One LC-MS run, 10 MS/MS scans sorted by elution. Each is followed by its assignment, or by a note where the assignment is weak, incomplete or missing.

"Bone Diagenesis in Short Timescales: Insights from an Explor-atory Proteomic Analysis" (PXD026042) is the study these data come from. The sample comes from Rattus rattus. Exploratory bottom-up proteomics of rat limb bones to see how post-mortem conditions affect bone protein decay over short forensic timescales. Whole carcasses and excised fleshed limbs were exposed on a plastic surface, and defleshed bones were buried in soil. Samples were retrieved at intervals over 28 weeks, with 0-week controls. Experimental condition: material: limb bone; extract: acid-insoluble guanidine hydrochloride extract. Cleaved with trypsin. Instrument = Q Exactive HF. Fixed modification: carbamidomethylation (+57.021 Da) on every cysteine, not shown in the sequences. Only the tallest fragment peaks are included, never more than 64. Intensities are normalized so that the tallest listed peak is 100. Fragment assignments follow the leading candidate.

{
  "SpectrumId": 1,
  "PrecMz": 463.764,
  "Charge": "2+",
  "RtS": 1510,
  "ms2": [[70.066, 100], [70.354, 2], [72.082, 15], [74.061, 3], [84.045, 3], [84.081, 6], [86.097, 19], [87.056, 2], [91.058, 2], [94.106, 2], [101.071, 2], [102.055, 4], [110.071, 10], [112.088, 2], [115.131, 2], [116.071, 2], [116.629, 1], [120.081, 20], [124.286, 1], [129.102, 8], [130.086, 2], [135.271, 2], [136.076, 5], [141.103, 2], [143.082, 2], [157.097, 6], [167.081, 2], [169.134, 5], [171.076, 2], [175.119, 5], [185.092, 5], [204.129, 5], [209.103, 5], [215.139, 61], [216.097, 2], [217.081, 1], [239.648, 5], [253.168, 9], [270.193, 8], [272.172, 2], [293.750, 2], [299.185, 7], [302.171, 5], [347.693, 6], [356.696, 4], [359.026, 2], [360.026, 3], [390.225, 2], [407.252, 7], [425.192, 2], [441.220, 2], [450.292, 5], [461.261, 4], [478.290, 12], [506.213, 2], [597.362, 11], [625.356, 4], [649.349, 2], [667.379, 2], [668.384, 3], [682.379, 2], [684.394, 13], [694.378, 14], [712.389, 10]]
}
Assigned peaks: no assignments
What it could be: unassigned
Measured neutral mass: 925.513 Da

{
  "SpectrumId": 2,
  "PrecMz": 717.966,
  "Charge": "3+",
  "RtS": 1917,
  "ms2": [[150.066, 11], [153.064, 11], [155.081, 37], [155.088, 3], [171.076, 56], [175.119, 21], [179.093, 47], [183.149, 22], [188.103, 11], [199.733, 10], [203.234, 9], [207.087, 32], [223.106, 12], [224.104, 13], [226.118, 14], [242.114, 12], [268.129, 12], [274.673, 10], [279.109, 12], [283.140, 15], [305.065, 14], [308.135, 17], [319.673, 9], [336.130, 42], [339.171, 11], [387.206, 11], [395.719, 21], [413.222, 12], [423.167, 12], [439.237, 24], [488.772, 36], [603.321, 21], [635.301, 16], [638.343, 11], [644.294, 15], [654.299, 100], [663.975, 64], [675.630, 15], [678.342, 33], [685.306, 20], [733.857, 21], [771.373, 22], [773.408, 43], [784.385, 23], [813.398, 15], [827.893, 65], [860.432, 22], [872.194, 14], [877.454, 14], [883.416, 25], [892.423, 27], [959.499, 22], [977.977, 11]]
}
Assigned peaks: no assignments
What it could be: not identified
Measured neutral mass: 2150.876 Da

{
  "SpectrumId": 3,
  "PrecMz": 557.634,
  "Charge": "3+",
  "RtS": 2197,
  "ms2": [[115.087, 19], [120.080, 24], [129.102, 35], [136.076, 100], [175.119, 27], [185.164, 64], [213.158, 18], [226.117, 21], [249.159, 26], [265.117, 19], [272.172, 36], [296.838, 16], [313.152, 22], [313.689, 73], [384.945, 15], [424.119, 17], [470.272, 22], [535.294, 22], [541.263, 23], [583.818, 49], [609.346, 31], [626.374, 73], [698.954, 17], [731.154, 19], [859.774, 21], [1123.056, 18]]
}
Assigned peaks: no assignments
What it could be: not identified
Measured neutral mass: 1669.880 Da

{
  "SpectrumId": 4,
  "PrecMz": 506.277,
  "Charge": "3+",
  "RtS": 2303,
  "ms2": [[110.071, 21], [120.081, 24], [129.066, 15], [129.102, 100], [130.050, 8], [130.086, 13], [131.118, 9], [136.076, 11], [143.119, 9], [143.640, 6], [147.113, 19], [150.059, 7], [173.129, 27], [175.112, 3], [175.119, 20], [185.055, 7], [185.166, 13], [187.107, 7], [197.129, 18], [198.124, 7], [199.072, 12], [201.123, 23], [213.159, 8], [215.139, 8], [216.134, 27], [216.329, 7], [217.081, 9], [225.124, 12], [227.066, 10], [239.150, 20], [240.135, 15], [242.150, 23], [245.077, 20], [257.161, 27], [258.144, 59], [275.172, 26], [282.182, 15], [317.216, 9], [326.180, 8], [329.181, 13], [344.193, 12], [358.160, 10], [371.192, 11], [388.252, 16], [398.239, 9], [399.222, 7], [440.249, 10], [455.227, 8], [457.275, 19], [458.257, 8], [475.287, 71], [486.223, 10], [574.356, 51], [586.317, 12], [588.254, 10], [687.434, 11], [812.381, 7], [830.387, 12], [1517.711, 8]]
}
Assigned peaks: y1 +K 147.113, y2 +Q 275.172, y3 +L 388.252, y4 +S 475.287, y5 +V 574.356, y6 +L 687.434, b2 +SK 216.134, b3 +Q 344.193, b4 +L 457.275, b5 +E 586.317, b7 +DE 830.387, y1-H2O 129.102, y1-NH3 130.086, y2-H2O 257.161, y2-NH3 258.144, y4-NH3 458.257, b2-H2O 198.124, b3-H2O 326.180, b4-NH3 440.249, b7-H2O 812.381, int. SLQ 329.181, int. LED 358.160, int. QLE 371.192
What it could be:
#1 SKQLEDELVSLQK (prob. 99%)
Measured neutral mass: 1515.809 Da
Residues the ladder does not order: S1-K2, D6-E7

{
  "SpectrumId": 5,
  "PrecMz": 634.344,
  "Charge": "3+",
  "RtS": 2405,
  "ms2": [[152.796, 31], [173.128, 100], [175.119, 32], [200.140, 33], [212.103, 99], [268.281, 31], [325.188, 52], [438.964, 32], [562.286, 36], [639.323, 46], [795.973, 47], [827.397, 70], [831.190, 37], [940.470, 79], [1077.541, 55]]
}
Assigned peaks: y1 +R 175.119, y4 +CNI 562.286, y6 +QH 827.397, y7 +L 940.470, y8 +H 1077.541, y10^2+ +SL 639.323, a2 173.128, int. PN 212.103, int. PNL 325.188
What it could be:
#1 TVPNLVSLHLQHCNIR (prob. 90%)
Measured neutral mass: 1900.010 Da
Residues the ladder does not order: T1-V6, S7-L8, Q11-H12, C13-I15

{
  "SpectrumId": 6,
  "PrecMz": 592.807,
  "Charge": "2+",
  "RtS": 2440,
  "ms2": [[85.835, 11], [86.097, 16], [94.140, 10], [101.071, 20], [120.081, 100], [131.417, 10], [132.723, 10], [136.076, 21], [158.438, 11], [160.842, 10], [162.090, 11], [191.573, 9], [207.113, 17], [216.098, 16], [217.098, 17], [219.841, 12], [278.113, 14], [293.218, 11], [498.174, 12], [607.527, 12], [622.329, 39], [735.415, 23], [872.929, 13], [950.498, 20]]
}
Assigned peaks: y5 622.329, y6 +I 735.415, y8 +SQ 950.498, b2-H2O 217.098, a2 207.113, int. SQ 216.098, int. YN 278.113, imm. L/I 86.097, imm. Q 101.071, imm. F 120.081, imm. Y 136.076
What it could be:
#1 FSSQIYNLGR (prob. 85%)
Measured neutral mass: 1183.599 Da
Residues the ladder does not order: F1-S2, S3-Q4, Y6-R10

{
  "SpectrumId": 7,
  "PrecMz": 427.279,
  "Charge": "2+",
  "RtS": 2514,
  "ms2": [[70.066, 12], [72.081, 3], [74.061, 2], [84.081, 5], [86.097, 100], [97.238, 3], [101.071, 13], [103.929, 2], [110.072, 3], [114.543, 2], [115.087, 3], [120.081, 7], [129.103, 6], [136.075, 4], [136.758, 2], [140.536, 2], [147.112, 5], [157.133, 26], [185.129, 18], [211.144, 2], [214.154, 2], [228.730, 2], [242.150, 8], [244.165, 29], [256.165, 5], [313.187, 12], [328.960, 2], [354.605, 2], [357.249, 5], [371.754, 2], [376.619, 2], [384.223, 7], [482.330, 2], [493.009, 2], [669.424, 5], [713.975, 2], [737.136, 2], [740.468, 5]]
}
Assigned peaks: y1 +K 147.112, y2 +P 244.165, y3 +L 357.249, y6 +PKS 669.424, b2 +AL 185.129, y1-H2O 129.103, a2 157.133, int. LP 211.144, int. PKS 313.187, imm. P 70.066, imm. K-NH3 84.081, imm. L/I 86.097
What it could be:
#1 ALPKSLPK (prob. 30%)
Measured neutral mass: 852.543 Da

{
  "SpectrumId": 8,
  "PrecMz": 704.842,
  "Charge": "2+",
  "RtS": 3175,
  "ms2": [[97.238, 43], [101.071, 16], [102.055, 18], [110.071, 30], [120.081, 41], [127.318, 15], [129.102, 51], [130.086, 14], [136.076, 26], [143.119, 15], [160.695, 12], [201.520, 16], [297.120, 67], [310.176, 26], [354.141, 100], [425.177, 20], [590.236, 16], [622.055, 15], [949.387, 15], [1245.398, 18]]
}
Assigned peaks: no assignments
What it could be: unidentified
Measured neutral mass: 1407.669 Da

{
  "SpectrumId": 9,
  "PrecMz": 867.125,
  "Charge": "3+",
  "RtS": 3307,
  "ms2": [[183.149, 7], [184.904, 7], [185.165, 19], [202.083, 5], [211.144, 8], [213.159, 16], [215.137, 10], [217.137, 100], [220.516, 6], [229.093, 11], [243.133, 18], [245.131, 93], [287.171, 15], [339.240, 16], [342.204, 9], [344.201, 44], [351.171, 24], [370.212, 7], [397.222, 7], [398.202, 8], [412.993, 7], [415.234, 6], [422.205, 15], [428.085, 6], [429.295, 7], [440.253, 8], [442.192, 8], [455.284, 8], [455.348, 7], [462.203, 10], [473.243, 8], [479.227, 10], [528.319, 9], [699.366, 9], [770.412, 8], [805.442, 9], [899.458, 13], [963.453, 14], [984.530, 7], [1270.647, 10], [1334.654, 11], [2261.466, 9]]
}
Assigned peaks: y3 +GM[Oxidation]K 351.171, y4 +Q 479.227, y9 963.453, y13 1334.654, b2 +MI 245.131, b3 +V 344.201, y3-CH4SO 287.171, y4-NH3 462.203, y8-CH4SO 770.412, y9-CH4SO 899.458, a2 217.137, int. PL-CO 183.149, int. IV-CO 185.165, int. NS 202.083, int. PL 211.144, int. IV 213.159, int. IE-CO 215.137, int. GGN 229.093, int. IE 243.133, int. PLK 339.240, int. VIE 342.204, int. IVIE 455.284
What it could be:
#1 MIVIELGGNPLKNSGIENGALQGM[Oxidation]K (prob. 90%)
Measured neutral mass: 2598.353 Da
Residues the ladder does not order: M1-I2, I4-K12, N13-I16, E17-L21, G23-K25

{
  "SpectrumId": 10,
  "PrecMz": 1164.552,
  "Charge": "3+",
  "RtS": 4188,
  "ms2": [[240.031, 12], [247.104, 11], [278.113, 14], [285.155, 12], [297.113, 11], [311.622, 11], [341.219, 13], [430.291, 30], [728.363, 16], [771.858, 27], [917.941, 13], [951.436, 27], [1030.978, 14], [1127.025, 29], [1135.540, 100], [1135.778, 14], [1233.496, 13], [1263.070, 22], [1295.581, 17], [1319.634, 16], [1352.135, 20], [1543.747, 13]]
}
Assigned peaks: y3 +RVR 430.291, y12^2+ 771.858, y15^2+ +PFD 951.436, y19^2+ 1135.540, b13 1319.634, y19-NH3^2+ 1127.025, int. YN 278.113, int. GIN 285.155, int. INI 341.219
What it could be:
#1 TAGYGINILGM[Oxidation]DPLGTPFDNEFYNGLCDRVR (prob. 60%)
Measured neutral mass: 3490.634 Da